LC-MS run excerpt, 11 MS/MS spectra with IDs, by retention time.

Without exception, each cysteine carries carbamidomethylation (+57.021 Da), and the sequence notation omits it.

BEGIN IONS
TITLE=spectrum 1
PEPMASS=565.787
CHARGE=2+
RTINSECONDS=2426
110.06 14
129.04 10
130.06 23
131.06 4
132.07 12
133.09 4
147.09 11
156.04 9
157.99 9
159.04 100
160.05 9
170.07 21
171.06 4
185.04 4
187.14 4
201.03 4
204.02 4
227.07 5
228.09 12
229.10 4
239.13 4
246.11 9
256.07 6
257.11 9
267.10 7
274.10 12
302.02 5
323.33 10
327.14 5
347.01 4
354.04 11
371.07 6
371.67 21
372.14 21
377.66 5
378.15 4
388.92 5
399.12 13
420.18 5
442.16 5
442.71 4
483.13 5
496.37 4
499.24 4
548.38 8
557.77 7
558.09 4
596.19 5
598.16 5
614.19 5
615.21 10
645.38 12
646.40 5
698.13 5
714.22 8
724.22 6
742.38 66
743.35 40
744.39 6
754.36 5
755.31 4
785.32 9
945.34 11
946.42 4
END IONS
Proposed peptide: WSDPPKCIK [99%]
Modifications: only the fixed ones | Intensity explained: 36%
Peaks accounted for:
y1-18: 129.04
y1-17: 130.06
y1: 147.09
a2: 246.11
b2-18: 256.07
b2: 274.10
y5(2+): 323.33
b3-18: 371.07
y6(2+): 371.67
y3: 420.18
y4: 548.38
y5: 645.38
y5 isotope: 646.40
y6: 742.38
y6 isotope: 743.35

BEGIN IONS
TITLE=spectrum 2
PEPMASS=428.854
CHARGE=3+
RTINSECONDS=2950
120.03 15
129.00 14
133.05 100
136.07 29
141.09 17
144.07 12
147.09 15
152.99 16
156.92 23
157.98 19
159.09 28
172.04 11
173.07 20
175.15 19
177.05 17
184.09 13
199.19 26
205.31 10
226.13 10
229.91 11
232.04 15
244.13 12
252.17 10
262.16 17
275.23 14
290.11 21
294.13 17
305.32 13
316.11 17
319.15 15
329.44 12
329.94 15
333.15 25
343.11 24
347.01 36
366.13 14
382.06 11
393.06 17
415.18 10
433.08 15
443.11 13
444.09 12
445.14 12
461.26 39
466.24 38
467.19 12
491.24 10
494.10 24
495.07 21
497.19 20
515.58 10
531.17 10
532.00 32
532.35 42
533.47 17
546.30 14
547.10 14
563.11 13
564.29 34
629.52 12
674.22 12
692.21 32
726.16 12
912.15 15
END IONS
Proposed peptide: CEGFVCAQTGR [99%]
Modifications: only the fixed ones | Intensity explained: 35%
Peaks accounted for:
imm F: 120.03
a1: 133.05
y1: 175.15
y2: 232.04
b2: 290.11
y3-17: 316.11
a3: 319.15
y3: 333.15
b3 or y6(2+): 347.01
y4: 461.26
b4: 494.10
y5: 532.35
y5 isotope: 533.47
y10(2+): 563.11
y6: 692.21

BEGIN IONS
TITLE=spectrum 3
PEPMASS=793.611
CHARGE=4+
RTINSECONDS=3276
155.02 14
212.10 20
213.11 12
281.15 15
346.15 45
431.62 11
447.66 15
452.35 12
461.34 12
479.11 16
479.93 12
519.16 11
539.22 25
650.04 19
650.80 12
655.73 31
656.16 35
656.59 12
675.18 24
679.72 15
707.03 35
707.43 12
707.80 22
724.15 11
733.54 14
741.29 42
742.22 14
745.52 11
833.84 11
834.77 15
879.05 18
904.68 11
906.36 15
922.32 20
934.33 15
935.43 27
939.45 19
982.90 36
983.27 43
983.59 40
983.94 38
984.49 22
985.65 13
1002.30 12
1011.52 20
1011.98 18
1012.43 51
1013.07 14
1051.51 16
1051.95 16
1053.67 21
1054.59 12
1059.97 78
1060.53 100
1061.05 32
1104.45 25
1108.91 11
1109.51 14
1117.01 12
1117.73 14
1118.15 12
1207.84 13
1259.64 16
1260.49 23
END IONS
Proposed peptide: GPGSKAENPTNPGPGGSGYWRPGNSGSGSDGNR [90%]
Modifications: none | Intensity explained: 36%
Peaks accounted for:
b2: 155.02
b3: 212.10
b4-18: 281.15
y3: 346.15
y4 or b10-18(2+): 461.34
y20(3+): 655.73
y22(3+): 707.03
b8: 741.29
b8 isotope: 742.22
y16(2+): 833.84
b29(3+): 904.68
y18(2+): 906.36
y19(2+): 934.33
b10: 939.45
y20(2+): 983.27
y21(2+): 1011.52
y22(2+): 1059.97
y12: 1104.45
y23(2+): 1117.01
y13: 1260.49

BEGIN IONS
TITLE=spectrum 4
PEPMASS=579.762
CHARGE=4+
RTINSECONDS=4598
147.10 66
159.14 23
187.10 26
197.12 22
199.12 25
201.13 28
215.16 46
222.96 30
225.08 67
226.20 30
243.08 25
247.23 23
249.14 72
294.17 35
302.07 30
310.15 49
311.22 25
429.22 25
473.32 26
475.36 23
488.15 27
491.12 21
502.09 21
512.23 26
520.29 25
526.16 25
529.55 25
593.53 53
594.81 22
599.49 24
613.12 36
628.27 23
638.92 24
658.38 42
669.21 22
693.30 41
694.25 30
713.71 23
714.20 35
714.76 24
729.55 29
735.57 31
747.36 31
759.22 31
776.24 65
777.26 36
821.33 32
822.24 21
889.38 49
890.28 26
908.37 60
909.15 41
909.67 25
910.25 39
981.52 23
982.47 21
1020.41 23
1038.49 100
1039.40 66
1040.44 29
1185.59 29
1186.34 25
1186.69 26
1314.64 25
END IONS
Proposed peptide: IYSHSGEDIEFGCKYGYYK [99%]
Modifications: only the fixed ones | Intensity explained: 40%
Peaks accounted for:
y1: 147.10
a2: 249.14
y2: 310.15
y3: 473.32
y7(2+): 491.12
b9(2+): 502.09
y4-18: 512.23
y9(2+): 593.53
y5: 693.30
y11(2+): 714.20
y6: 821.33
y6 isotope: 822.24
b8: 889.38
b8 isotope: 890.28
y15(2+): 908.37
y7: 981.52
y17(2+) or y8-18: 1020.41
y8: 1038.49
y8 isotope: 1039.40
y9: 1185.59
y10: 1314.64

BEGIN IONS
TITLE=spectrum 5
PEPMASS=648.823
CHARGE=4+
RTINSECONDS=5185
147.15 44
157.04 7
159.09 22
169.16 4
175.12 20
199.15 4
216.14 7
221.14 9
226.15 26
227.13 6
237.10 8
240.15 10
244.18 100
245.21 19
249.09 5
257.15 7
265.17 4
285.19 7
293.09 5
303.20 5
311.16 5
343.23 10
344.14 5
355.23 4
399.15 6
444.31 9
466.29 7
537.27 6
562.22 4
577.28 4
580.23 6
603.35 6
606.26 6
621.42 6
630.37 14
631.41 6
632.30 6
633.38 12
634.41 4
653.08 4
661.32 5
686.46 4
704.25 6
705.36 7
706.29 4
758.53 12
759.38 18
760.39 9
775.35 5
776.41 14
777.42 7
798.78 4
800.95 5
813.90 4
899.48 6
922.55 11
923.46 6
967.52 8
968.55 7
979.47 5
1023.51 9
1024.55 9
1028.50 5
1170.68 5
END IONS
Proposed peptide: SSQQAASHVAPKETFTYEWTVPK [99%]
Modifications: none | Intensity explained: 58%
Peaks accounted for:
y1: 147.15
b2-18: 157.04
imm W: 159.09
b2: 175.12
y2-18: 226.15
y2: 244.18
b3-18: 285.19
b3: 303.20
y3: 343.23
y4: 444.31
y5: 630.37
y5 isotope: 631.41
a7: 632.30
b13(2+): 661.32
y6: 759.38
y6 isotope: 760.39
b15-18(2+): 776.41
y7: 922.55
y7 isotope: 923.46
b10: 967.52
y8: 1023.51
y9: 1170.68

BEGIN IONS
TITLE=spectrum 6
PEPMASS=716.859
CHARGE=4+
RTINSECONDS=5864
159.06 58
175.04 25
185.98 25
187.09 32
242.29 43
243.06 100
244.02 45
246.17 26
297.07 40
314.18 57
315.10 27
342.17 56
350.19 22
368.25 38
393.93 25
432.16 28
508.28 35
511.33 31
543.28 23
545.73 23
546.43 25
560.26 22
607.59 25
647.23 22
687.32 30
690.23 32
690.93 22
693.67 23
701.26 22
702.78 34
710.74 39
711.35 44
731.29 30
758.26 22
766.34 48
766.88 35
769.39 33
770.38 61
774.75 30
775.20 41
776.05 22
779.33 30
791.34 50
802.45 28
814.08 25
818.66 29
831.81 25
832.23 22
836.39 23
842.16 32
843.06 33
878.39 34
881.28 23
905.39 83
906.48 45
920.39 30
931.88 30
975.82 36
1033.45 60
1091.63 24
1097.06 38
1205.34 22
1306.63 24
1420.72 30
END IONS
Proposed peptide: AGNVAFLKDSTVLQNTDGKNTEEWAR [99%]
Modifications: none | Intensity explained: 38%
Peaks accounted for:
imm W: 159.06
y1: 175.04
b3: 243.06
y2: 246.17
b4: 342.17
y3: 432.16
y4-18 or b6-17: 543.28
y9(2+): 545.73
b6: 560.26
y5: 690.23
y19(3+): 731.29
y13(2+): 775.20
y6: 791.34
y14(2+): 831.81
y15(2+): 881.28
y7: 905.39
y7 isotope: 906.48
y25(3+) or y16(2+): 931.88
y8: 1033.45
y11: 1306.63
y12: 1420.72

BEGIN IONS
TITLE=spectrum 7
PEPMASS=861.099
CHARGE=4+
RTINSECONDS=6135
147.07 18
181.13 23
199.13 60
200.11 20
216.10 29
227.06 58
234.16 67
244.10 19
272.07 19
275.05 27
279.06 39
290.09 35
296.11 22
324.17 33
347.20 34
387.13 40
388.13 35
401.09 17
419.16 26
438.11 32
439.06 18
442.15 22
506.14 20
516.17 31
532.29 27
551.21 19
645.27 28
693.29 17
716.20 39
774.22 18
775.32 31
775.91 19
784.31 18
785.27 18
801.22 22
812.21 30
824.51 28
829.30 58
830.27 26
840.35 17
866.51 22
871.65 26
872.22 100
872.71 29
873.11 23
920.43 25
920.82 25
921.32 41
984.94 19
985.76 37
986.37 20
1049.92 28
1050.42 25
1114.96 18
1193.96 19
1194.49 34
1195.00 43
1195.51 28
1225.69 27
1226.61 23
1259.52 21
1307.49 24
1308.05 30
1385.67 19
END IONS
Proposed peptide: YDYCNIPECEEECMYCSGEKYEGKISK [99%]
Modifications: only the fixed ones | Intensity explained: 34%
Peaks accounted for:
y1: 147.07
y2-18: 216.10
y2: 234.16
b2: 279.06
y3: 347.20
b3: 442.15
y5: 532.29
y12(2+): 693.29
b5: 716.20
y13(2+): 775.32
y7: 824.51
b6: 829.30
b6 isotope: 830.27
y14(2+): 840.35
y15(2+): 920.43
y16(2+): 984.94
y17(2+): 1049.92
y19(2+): 1193.96
y11: 1225.69
y11 isotope: 1226.61
y21(2+): 1307.49
y12: 1385.67

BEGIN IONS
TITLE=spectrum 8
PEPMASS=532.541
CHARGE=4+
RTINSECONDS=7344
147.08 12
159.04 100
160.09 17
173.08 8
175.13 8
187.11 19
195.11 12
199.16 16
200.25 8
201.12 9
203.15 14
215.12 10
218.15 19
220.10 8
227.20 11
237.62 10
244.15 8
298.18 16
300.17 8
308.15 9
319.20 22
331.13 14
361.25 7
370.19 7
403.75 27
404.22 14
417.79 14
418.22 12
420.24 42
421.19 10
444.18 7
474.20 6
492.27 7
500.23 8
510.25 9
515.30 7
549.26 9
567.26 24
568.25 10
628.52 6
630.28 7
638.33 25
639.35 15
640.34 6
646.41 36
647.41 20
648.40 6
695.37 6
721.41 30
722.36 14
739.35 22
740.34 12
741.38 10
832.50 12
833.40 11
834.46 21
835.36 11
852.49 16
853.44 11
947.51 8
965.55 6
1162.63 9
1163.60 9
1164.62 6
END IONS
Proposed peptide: HGLTTGATLISDQWLLTTAK [99%]
Modifications: none | Intensity explained: 60%
Peaks accounted for:
y1: 147.08
imm W: 159.04
b2: 195.11
y2-17: 201.12
y2: 218.15
b3: 308.15
y3: 319.20
b8(2+): 370.19
y4: 420.24
y4 isotope: 421.19
b10-18(2+): 474.20
b5-18: 492.27
b5: 510.25
y5-18: 515.30
b6-18: 549.26
b6: 567.26
b6 isotope: 568.25
y6-18: 628.52
b7 or y11(2+): 638.33
y6: 646.41
y12(2+): 695.37
b8-18: 721.41
b8-18 isotope: 722.36
b8: 739.35
b8 isotope: 740.34
y7: 832.50
b9-18: 834.46
b9-18 isotope: 835.36
b9: 852.49
b9 isotope: 853.44
b10: 965.55
y10: 1162.63

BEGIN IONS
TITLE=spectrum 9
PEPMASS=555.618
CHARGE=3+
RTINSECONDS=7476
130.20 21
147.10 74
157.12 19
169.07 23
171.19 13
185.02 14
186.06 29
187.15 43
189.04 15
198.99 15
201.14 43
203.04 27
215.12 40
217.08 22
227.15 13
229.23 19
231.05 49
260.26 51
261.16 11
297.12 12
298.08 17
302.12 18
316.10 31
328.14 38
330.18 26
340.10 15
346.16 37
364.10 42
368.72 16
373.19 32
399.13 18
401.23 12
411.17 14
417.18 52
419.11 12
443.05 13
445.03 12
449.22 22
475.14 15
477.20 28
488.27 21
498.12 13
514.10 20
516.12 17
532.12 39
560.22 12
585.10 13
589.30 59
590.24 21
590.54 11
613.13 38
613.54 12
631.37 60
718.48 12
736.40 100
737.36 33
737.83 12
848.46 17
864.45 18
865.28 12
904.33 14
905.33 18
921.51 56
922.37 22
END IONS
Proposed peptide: VDTEADLGQFTDIIK [99%]
Modifications: none | Intensity explained: 43%
Peaks accounted for:
y1: 147.10
a2 or y3(2+): 187.15
b2: 215.12
y2: 260.26
b3: 316.10
y6(2+): 368.72
y3: 373.19
b8(2+): 401.23
y4: 488.27
b5: 516.12
y5: 589.30
y5 isotope: 590.24
b6: 631.37
y6: 736.40
y6 isotope: 737.36
y7: 864.45
y7 isotope: 865.28
y8: 921.51
y8 isotope: 922.37

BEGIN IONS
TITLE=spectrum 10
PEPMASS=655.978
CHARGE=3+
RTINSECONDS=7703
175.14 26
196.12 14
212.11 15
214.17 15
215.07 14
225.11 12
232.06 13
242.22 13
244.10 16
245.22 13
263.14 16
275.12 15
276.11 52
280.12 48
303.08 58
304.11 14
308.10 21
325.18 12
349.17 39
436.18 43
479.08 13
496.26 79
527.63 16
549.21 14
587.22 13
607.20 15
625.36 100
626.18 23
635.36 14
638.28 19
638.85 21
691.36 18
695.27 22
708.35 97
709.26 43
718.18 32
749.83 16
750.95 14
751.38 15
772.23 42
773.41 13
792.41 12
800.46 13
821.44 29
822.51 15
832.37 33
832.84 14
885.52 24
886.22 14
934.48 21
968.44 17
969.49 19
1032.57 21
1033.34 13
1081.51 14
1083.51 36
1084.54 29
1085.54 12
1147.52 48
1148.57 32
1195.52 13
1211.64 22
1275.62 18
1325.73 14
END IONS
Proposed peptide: AACFQLKDFLM(+15.99)EFSSR [98%]
Modifications: oxidation on M11 | Intensity explained: 43%
Peaks accounted for:
y1: 175.14
a3: 275.12
b3: 303.08
y3: 349.17
y4: 496.26
y5: 625.36
y5 isotope: 626.18
y10(2+): 638.28
b6: 691.36
y11(2+): 695.27
y6: 772.23
y6 isotope: 773.41
b13-18(2+): 800.46
y13(2+): 832.37
y7: 885.52
b8: 934.48
y8: 1032.57
b9: 1081.51
y9: 1147.52
y9 isotope: 1148.57
y10: 1275.62

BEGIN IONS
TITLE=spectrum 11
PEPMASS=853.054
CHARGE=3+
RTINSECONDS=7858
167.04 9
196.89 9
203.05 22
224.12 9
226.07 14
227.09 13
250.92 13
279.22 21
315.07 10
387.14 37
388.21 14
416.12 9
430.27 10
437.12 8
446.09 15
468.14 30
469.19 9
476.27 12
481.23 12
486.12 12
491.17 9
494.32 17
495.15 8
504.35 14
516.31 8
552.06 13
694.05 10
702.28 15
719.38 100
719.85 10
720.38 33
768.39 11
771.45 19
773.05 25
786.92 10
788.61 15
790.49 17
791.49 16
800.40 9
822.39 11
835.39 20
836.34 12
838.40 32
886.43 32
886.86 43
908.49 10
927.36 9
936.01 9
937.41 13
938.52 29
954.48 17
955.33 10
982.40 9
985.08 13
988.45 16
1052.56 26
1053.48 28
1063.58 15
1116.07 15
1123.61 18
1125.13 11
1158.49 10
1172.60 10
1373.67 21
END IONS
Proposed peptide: FMTENYPPGFSYADFAPQFTAR [90%]
Modifications: none | Intensity explained: 32%
Peaks accounted for:
b2: 279.22
y4-18: 476.27
a4: 481.23
y4: 494.32
y6: 719.38
b6-18: 768.39
y7: 790.49
y15(2+): 838.40
y16(2+): 886.86
y8: 937.41
y9: 1052.56
y10: 1123.61
y12: 1373.67

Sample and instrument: Sampled organism(s): Mus musculus. The protease used was trypsin. Fragment tolerance: 0.5 m/z.